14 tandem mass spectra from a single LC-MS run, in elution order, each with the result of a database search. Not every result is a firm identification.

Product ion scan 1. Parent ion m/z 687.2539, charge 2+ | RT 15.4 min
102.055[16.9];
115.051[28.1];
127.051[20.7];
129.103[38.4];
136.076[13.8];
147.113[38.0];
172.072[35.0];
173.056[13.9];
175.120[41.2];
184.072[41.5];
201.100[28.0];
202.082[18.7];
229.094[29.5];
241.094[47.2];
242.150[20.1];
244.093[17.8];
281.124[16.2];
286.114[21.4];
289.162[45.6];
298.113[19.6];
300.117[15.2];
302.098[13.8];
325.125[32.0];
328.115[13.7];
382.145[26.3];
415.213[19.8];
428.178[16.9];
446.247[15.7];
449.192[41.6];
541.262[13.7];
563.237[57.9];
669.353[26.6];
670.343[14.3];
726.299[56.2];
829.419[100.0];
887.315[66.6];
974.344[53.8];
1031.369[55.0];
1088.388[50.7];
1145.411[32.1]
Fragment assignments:
115.05 b_2
136.08 Imm-Y
172.07 b_3
175.12 y_1
184.07 int. GGS-H2O
201.10 a_4
202.08 int. GGS
229.09 b_4
286.11 b_5
289.16 y_3
325.13 b_6-H2O
382.15 b_7-H2O
449.19 y_4
887.32 y_7
974.34 y_8
1031.37 y_9
1088.39 y_10
1145.41 y_11
Leading candidate: GGGGGGGSC(cam)YN(deam)C(cam)GGR, probability 0.50

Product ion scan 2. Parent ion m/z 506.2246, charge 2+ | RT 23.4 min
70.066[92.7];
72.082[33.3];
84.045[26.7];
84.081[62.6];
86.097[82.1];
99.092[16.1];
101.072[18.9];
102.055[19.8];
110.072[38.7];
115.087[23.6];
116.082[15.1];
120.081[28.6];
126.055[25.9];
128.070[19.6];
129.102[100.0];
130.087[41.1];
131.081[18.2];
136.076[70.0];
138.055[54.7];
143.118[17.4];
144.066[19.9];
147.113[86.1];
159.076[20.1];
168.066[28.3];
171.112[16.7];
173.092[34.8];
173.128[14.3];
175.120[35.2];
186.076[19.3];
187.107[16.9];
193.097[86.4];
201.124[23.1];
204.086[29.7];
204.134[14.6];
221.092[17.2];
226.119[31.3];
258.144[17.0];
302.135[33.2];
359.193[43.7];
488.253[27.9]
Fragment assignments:
72.08 Imm-V
84.05 Imm-E-H2O
84.08 Imm-K-NH3
101.07 Imm-Q
102.06 Imm-E
129.10 y_1-H2O
130.09 y_1-NH3
136.08 Imm-Y
147.11 y_1
187.11 y_2-NH3
193.10 a_2
204.13 y_2
221.09 b_2
Leading candidate: GYDVDEQGK picked at isotope +1, probability 0.20; alternatively TVSSSGC(cam)EGK, probability 0.10

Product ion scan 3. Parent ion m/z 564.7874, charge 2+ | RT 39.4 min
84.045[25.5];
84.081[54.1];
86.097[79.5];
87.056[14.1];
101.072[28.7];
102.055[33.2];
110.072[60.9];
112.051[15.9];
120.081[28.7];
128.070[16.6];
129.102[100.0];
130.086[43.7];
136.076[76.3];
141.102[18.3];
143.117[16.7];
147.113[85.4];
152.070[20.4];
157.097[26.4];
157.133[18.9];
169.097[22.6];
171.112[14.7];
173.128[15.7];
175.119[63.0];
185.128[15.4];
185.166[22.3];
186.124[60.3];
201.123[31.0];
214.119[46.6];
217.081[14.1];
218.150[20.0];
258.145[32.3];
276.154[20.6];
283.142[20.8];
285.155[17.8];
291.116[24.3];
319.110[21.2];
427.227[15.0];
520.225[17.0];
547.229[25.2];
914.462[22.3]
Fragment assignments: no ion series assigned
Leading candidate: unidentified

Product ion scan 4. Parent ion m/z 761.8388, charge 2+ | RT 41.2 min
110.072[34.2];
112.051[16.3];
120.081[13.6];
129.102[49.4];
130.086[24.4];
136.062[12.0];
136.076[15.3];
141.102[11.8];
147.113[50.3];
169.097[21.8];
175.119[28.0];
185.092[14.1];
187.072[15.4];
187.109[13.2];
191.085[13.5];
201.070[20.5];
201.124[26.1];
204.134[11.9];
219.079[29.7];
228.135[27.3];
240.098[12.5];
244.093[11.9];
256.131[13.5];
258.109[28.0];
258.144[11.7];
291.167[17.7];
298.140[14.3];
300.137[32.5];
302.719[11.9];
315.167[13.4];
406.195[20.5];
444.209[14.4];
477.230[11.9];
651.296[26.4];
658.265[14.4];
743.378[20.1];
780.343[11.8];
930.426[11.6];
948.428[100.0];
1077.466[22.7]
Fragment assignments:
129.10 y_1-H2O
130.09 y_1-NH3
141.10 int. PA-CO
147.11 y_1
169.10 int. PA
187.07 int. AN(deam)
187.11 int. SV
191.09 a_2
201.07 b_2-H2O
219.08 b_2
228.14 int. VQ
240.10 int. QE-H2O
244.09 int. AN(deam)G
258.11 int. QE
291.17 y_3
298.14 int. EPA
300.14 b_3-H2O
315.17 int. SVQ
406.20 y_4
444.21 int. SVQE
477.23 y_5
651.30 y_7
780.34 y_8
930.43 y_10-H2O
948.43 y_10
1077.47 y_11
Leading candidate: MSVQEPAESSAN(deam)GSK, probability 0.98
Calculated monoisotopic mass: 1521.6617 Da; Precursor mass error: +0.9 ppm

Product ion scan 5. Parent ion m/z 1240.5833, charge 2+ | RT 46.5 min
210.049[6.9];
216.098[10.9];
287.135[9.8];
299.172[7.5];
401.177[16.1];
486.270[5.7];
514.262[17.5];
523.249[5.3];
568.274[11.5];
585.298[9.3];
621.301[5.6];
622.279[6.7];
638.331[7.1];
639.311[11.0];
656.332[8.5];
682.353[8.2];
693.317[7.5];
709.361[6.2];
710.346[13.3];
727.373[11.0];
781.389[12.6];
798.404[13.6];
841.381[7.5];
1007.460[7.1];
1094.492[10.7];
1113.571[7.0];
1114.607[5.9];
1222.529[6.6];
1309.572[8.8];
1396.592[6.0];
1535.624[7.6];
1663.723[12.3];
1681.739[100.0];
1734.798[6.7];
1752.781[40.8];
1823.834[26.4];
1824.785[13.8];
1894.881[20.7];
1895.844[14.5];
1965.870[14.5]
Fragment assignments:
216.10 b_2
287.14 b_3
299.17 int. ANL
401.18 b_4
486.27 a_5
514.26 b_5
568.27 b_6-NH3
585.30 b_6
638.33 b_7-H2O
639.31 b_7-NH3
656.33 b_7
709.36 b_8-H2O
710.35 b_8-NH3
727.37 b_8
781.39 b_9-NH3
798.40 b_9
841.38 y_16++
1007.46 y_8
1094.49 y_9
1222.53 y_11
1309.57 y_12
1396.59 y_13
1663.72 y_16-H2O
1681.74 y_16
1734.80 y_17-H2O
1752.78 y_17
1823.83 y_18
1894.88 y_19
1965.87 y_20
Leading candidate: TNANLAAAAPSTSSGASKEDEETEK picked at isotope +1, probability 0.99
Calculated monoisotopic mass: 2478.1358 Da

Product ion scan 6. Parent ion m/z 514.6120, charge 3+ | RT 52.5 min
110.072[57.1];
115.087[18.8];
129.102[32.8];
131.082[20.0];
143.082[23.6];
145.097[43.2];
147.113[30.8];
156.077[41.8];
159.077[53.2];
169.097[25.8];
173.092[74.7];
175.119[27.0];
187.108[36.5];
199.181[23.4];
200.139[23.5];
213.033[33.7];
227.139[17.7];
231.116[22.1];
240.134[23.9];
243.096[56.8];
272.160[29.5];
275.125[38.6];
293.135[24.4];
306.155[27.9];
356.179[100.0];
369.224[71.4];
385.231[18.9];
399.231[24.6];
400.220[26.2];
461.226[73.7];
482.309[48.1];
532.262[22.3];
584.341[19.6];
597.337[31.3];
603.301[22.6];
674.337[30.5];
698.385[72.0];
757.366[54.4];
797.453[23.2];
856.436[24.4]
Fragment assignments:
110.07 Imm-H
115.09 a_2
143.08 b_2
156.08 y_1
231.12 y_4++
240.13 int. AAP
275.13 y_2-H2O
293.14 y_2
306.16 int. PAH
399.23 b_8++
400.22 b_4
461.23 y_4
532.26 y_5
584.34 b_6
603.30 y_6
674.34 y_7
698.39 b_7
797.45 b_8
Leading candidate: AAK(cm)AIANVAAAAPAHH, probability 0.75

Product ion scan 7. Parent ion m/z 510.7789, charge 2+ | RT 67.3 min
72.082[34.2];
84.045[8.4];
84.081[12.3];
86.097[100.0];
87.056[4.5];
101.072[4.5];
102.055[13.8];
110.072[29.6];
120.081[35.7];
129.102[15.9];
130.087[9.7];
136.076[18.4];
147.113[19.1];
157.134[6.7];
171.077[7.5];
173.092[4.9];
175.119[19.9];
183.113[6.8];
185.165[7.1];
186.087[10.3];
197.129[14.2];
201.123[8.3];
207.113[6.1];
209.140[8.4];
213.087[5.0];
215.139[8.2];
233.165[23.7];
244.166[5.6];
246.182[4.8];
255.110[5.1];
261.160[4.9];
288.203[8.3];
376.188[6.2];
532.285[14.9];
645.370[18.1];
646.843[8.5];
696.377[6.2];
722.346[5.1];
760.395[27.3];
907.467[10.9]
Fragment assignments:
86.10 Imm-L/I
87.06 Imm-N
120.08 Imm-F
175.12 y_1
233.17 a_2
261.16 b_2
376.19 b_3
532.29 y_4
645.37 y_5
760.40 y_6
907.47 y_7
Leading candidate: IFDLGNK(cm)R, probability 0.70

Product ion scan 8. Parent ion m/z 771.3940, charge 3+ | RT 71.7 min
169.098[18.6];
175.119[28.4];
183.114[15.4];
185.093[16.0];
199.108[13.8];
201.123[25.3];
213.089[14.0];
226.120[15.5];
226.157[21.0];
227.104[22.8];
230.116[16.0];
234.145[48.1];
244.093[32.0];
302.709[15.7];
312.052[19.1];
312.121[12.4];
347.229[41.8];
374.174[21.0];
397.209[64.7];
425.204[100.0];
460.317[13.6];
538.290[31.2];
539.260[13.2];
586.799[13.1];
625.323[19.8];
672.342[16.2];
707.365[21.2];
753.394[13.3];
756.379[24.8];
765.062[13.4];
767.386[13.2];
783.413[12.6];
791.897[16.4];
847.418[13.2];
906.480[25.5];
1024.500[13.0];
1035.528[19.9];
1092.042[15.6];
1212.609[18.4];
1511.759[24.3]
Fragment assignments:
169.10 b_3-H2O++
226.16 b_2
374.17 int. PEF
586.80 y_10++
672.34 int. PEFVQA
756.38 y_13++
765.06 parent-H2O+++
783.41 b_7-NH3
791.90 y_14++
847.42 y_15-NH3++
906.48 y_8
1024.50 b_18-H2O++
1035.53 y_9
1092.04 y_19++
1511.76 y_13
Leading candidate: KPEFVQAPQNHETTLEESVK picked at isotope +1, probability 0.90
Calculated monoisotopic mass: 2310.1492 Da

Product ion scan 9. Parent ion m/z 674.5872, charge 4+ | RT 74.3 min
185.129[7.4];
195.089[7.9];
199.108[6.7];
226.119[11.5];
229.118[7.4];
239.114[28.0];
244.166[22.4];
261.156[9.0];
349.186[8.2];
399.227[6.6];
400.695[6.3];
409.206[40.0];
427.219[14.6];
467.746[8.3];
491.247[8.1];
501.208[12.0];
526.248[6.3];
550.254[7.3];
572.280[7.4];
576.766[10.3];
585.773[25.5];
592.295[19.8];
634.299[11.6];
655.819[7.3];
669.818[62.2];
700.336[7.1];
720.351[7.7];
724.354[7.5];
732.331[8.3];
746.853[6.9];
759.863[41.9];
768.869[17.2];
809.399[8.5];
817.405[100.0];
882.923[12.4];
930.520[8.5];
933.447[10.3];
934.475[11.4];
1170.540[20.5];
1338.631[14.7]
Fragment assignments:
199.11 int. PT
226.12 int. PQ
229.12 int. VE
261.16 y_3
400.70 y_8-NH3++
409.21 y_8++
427.22 int. PTVE
491.25 y_5
550.25 b_11++
576.77 b_12-H2O++
585.77 b_12++
592.30 y_6
634.30 b_13++
669.82 b_14++
720.35 y_7
759.86 b_16-H2O++
768.87 b_16++
809.40 b_17-H2O++
817.41 y_8
882.92 b_18++
1170.54 b_12
1338.63 b_14
Leading candidate: KGSGISESHDTAPAPTVEIPQTTEGGK picked at isotope +1, probability 0.90
Calculated monoisotopic mass: 2693.3144 Da

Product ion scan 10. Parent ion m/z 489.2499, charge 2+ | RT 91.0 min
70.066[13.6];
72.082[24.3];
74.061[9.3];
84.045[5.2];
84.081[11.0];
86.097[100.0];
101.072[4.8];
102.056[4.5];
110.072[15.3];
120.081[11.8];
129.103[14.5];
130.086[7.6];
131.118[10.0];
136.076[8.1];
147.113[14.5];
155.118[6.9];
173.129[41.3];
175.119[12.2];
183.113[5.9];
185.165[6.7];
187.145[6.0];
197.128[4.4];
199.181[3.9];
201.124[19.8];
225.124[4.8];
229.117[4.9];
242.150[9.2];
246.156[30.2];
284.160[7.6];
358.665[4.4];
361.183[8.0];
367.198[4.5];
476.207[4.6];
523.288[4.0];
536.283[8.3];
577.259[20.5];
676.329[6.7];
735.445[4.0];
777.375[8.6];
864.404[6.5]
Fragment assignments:
72.08 Imm-V
74.06 Imm-T
86.10 Imm-L/I
173.13 a_2
175.12 y_1
183.11 b_2-H2O
201.12 b_2
246.16 y_2
284.16 b_3-H2O
361.18 y_3
476.21 y_4
577.26 y_5
676.33 y_6
777.38 y_7
864.40 y_8
Leading candidate: LSTVTDDAR, probability 0.99
Calculated monoisotopic mass: 976.4825 Da; Precursor mass error: +2.8 ppm; Peptide ends: one end was not made by the enzyme

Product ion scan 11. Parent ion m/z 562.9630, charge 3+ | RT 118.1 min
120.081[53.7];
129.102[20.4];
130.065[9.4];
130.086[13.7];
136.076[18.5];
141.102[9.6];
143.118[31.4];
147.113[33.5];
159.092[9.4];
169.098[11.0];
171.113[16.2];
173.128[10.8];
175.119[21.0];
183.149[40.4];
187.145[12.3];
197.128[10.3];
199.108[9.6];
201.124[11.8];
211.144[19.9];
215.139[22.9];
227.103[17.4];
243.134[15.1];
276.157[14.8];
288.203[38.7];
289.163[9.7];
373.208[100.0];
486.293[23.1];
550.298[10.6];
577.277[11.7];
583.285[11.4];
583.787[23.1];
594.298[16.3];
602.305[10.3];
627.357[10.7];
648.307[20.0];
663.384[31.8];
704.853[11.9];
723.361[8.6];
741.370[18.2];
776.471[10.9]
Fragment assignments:
120.08 Imm-F
129.10 y_1-H2O
130.09 y_1-NH3
147.11 y_1
276.16 y_2
373.21 y_3
486.29 y_4
577.28 b_6-NH3
594.30 b_6
723.36 b_7-H2O
741.37 b_7
Leading candidate: QAHSLGFMNTIIPEK picked at isotope +1, probability 0.90
Calculated monoisotopic mass: 1684.8607 Da

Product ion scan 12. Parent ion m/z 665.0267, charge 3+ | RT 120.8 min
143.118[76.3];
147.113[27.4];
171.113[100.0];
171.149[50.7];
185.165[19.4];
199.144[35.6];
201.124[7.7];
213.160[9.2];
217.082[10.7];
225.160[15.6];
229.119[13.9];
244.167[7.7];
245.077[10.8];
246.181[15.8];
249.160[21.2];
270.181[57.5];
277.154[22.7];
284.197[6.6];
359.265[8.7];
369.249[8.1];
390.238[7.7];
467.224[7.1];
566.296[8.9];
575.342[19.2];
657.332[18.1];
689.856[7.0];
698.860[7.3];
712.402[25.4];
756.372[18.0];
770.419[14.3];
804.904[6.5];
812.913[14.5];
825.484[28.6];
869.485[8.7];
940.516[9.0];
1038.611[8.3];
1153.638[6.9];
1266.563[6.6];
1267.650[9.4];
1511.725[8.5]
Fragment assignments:
147.11 y_1
369.25 b_4
689.86 y_12-H2O++
698.86 y_12++
756.37 y_13++
812.91 y_14++
1511.73 y_13
Leading candidate: LIAAIDTYERAK(cm)ASVADK, probability 0.35

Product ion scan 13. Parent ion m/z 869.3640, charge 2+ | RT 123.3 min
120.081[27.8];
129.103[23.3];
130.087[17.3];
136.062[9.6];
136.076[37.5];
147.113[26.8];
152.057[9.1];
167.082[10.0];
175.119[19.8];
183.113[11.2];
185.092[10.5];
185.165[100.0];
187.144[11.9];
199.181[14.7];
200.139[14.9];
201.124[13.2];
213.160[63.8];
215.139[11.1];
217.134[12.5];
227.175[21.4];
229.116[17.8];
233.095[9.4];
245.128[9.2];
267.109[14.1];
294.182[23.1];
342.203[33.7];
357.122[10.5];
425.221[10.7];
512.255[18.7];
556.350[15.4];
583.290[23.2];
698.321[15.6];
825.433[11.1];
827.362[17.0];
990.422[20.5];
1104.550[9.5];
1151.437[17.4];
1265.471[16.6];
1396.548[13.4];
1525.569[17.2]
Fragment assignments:
120.08 Imm-F
129.10 y_1-H2O
130.09 y_1-NH3
136.08 Imm-Y
147.11 y_1
185.17 a_2
213.16 b_2
294.18 y_2
342.20 b_3
425.22 y_3
512.26 y_4
583.29 y_5
698.32 y_6
827.36 y_7
990.42 y_8
1265.47 y_10
1525.57 y_12
Leading candidate: LVEMN(deam)C(cam)YEDASMFK, probability 0.95
Calculated monoisotopic mass: 1736.7096 Da; Precursor mass error: +2.2 ppm

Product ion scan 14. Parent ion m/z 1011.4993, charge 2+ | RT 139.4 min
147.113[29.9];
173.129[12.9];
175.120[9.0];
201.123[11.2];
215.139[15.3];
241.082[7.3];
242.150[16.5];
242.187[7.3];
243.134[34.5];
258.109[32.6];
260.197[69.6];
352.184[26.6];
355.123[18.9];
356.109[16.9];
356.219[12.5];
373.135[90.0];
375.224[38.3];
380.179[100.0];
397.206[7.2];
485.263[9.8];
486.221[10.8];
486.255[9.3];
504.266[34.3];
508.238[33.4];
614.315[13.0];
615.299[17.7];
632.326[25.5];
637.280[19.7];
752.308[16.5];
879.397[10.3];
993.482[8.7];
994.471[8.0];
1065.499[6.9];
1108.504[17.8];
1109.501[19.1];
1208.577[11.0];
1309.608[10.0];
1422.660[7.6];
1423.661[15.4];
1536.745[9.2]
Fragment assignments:
175.12 y_1
215.14 a_2
243.13 b_2
356.22 b_3
485.26 b_4
879.40 y_7
1109.50 y_9
1208.58 y_10
1309.61 y_11
1423.66 y_12
1536.75 y_13
Leading candidate: LEIELNTVTQ(deam)GFEQENR picked at isotope +1, probability 0.50; alternatively LEIELN(deam)TVTQGFEQENR picked at isotope +1, probability 0.30

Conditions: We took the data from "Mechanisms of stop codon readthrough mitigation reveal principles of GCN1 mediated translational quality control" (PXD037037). The study's record names Caenorhabditis elegans and Homo sapiens. The peptides come from proteins digested with trypsin. Acquisition details: instrument Q Exactive HF, fragmentation HCD.